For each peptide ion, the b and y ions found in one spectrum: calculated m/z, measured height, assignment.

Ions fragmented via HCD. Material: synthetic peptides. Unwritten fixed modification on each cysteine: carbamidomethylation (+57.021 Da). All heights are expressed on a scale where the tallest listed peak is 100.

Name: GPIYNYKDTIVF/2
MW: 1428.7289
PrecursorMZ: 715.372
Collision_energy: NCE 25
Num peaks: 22
155.081 37 b2
166.086 49 y1
265.155 100 y2
268.166 33 b3
431.229 12 b4
476.232 1 b8²⁺
526.756 18 b9²⁺
545.272 9 b5
583.298 27 b10²⁺
632.832 23 b11²⁺
686.861 3 y11²⁺
708.335 10 b6
722.408 6 y6
836.430 4 b7
885.472 8 y7
951.457 4 b8
999.515 14 y8
1052.505 22 b9
1162.578 21 y9
1165.589 78 b10
1264.657 16 b11
1275.662 3 y10

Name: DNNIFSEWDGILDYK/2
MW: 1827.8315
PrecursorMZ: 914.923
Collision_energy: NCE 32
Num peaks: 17
147.113 9 y1
230.077 100 b2
310.176 40 y2
344.120 100 b3
425.203 24 y3
457.204 31 b4
538.287 43 y4
604.273 5 b5
651.371 3 y5
691.305 1 b6
708.393 43 y6
823.420 22 y7
1009.499 35 y8
1138.542 18 y9
1225.573 55 y10
1372.642 91 y11
1485.726 10 y12

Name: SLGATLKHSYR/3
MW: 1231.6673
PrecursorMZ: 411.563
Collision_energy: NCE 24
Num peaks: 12
175.119 1 y1
201.123 10 b2
258.145 1 b3
281.640 1 y4²⁺
402.230 2 y6²⁺
425.214 3 y3
452.754 6 y7²⁺
488.272 4 y8²⁺
516.783 100 y9²⁺
562.273 8 y4
573.325 3 y10²⁺
690.368 3 y5

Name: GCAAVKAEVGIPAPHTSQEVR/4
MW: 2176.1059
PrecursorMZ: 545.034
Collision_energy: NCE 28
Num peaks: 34
175.119 1 y1
218.059 18 b2
274.187 9 y2
289.096 6 b3
360.134 3 b4
374.528 18 y10³⁺
394.192 1 b8²⁺
428.717 6 y7²⁺
459.202 4 b5
477.244 64 y8²⁺
512.762 6 y9²⁺
531.289 3 y4
561.289 100 y10²⁺
573.644 14 y16³⁺
606.667 7 y17³⁺
617.831 4 y11²⁺
618.321 7 y5
630.346 17 y18³⁺
646.341 13 y12²⁺
654.025 63 y19³⁺
658.334 2 b7
695.875 7 y13²⁺
719.368 12 y6
760.397 5 y14²⁺
787.377 8 b8
795.915 9 y15²⁺
856.427 4 y7
859.963 3 y16²⁺
886.445 3 b9
943.467 25 b10
953.480 15 y8
1024.517 2 y9
1056.551 3 b11
1121.570 9 y10

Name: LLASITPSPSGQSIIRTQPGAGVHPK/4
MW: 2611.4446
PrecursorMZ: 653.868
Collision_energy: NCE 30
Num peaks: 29
147.113 19 y1
227.175 71 b2
244.166 55 y2
298.213 19 b3
381.224 6 y3
381.716 26 y8²⁺
385.245 19 b4
498.329 10 b5
537.314 6 y5
574.320 6 y11²⁺
599.376 26 b6
610.671 100 y18³⁺
630.862 35 y12²⁺
639.682 6 y19³⁺
665.373 6 y7
672.032 61 y20³⁺
687.404 23 y13²⁺
705.715 61 y21³⁺
730.920 94 y14²⁺
743.410 6 y22³⁺
762.426 52 y8
783.461 6 b8
794.950 45 y15²⁺
823.460 58 y16²⁺
866.976 55 y17²⁺
915.503 94 y18²⁺
959.019 26 y19²⁺
1007.545 90 y20²⁺
1058.069 6 y21²⁺

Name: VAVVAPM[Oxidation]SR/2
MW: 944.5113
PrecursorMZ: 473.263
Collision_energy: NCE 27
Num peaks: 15
171.113 89 b2
175.119 1 y1
253.623 8 y4²⁺
270.181 78 b3
289.142 12 y5²⁺
338.676 6 y6²⁺
369.250 11 b4
388.210 15 y7²⁺
423.729 1 y8²⁺
440.287 5 b5
506.239 74 y4
577.276 100 y5
676.345 87 y6
775.413 32 y7
846.450 10 y8

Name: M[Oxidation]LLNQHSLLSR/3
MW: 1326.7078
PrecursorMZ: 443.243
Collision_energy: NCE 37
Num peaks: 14
175.119 20 y1
261.127 5 b2
262.151 17 y2
356.709 16 y6²⁺
374.211 4 b3
375.235 28 y3
477.759 8 y8²⁺
488.319 33 y4
534.301 6 y9²⁺
575.351 100 y5
616.312 2 b5
712.410 38 y6
840.469 10 y7
954.512 6 y8

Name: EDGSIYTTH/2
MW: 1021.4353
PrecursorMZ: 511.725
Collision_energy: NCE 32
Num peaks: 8
156.077 93 y1
245.077 11 b2
257.124 67 y2
358.172 63 y3
521.235 100 y4
634.320 25 y5
778.373 24 y7
893.400 8 y8

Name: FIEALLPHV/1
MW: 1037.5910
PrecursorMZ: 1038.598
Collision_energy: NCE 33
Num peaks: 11
255.145 47 y2
261.160 17 b2
352.198 100 y3
390.202 18 b3
461.239 44 b4
465.282 7 y4
574.324 16 b5
578.366 2 y5
649.403 2 y6
687.408 2 b6
921.519 1 b8

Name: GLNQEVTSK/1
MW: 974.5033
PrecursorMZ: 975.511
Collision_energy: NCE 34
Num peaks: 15
147.113 12 y1
171.113 13 b2
234.145 31 y2
285.156 31 b3
335.193 79 y3
413.214 35 b4
434.261 100 y4
542.257 86 b5
563.304 51 y5
641.325 39 b6
691.362 25 y6
742.373 18 b7
805.405 36 y7
829.405 8 b8
918.489 5 y8

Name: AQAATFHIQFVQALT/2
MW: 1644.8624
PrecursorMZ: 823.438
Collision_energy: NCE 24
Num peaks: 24
120.066 1 y1
200.103 15 b2
233.150 9 y2
271.140 7 b3
304.187 3 y3
342.177 3 b4
432.245 11 y4
443.225 1 b5
484.751 1 b9²⁺
531.314 2 y5
558.285 10 b10²⁺
590.293 1 b6
607.819 18 b11²⁺
671.849 54 b12²⁺
707.367 100 b13²⁺
727.352 3 b7
763.909 15 b14²⁺
806.441 2 y7
840.436 4 b8
968.495 11 b9
1115.563 11 b10
1214.632 28 b11
1342.690 11 b12
1413.727 10 b13

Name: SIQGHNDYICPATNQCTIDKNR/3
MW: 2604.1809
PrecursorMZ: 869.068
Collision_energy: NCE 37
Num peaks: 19
175.119 28 y1
289.162 14 y2
417.257 100 y3
523.262 17 b5
532.284 24 y4
625.301 14 y10²⁺
637.305 24 b6
645.368 28 y5
709.346 17 y12²⁺
746.416 28 y6
752.332 52 b7
906.446 34 y7
915.396 79 b8
1028.480 38 b9
1034.505 28 y8
1148.548 21 y9
1188.510 28 b10
1249.595 38 y10
1417.685 24 y12